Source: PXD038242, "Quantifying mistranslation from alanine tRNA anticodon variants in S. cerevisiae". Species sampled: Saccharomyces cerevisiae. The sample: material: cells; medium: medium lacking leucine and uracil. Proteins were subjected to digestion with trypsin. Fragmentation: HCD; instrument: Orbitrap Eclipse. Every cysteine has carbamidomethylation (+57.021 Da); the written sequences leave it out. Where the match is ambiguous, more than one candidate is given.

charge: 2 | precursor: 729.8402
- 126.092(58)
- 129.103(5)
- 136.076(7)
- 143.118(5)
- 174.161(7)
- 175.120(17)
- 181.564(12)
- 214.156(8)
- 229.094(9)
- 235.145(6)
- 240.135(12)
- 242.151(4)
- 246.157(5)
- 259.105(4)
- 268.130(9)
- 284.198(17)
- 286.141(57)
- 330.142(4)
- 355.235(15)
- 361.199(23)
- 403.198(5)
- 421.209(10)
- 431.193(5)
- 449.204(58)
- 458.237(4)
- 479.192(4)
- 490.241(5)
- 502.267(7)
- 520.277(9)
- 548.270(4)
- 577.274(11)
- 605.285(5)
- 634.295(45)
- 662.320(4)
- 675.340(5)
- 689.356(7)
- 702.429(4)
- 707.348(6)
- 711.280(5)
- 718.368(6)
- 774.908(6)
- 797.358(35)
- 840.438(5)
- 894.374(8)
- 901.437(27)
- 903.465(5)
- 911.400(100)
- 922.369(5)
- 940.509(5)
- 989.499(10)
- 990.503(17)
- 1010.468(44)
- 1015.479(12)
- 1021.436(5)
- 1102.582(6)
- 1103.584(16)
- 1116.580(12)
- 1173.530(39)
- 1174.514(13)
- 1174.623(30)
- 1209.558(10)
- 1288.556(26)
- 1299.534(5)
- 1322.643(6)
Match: K[Acetyl]DYVNYGSEWR (prob. 98%)
PTMs: acetylation on K1 | Explained intensity: 62% | Backbone bonds with an ion: 10 of 10 | Protein match: Epsin-5 (ENT5, Q03769) | Organism: Saccharomyces cerevisiae | Neutral mass: 1457.666 Da | Stretches of unproven order: none
Fragment ions: 175.120 y1, 361.199 y2, 490.241 y3, 577.274 y4, 634.295 y5, 797.358 y6, 911.400 y7, 1010.468 y8, 1173.530 y9, 1288.556 y10, 286.141 b2, 449.204 b3, 548.270 b4, 662.320 b5, 894.374 y7-NH3, 268.130 b2-H2O, 431.193 b3-H2O, 143.118 a1, 421.209 a3, 520.277 a4, 126.092 imm K(ac)-NH3, 136.076 imm Y